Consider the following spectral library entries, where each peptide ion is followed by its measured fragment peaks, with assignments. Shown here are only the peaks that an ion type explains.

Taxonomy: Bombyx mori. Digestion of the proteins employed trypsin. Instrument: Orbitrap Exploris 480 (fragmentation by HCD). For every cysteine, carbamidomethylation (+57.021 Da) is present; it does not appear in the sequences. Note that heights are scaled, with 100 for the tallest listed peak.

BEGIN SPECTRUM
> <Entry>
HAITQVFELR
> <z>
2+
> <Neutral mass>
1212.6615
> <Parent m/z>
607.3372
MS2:
175.119 -> I=28 = y1,
181.109 -> I=45 = a2,
209.104 -> I=100 = b2,
288.203 -> I=20 = y2,
304.177 -> I=31 = b3-H2O,
322.186 -> I=15 = b3,
892.490 -> I=51 = y7,
1005.576 -> I=67 = y8,
1076.610 -> I=50 = y9
END SPECTRUM
Certainty: high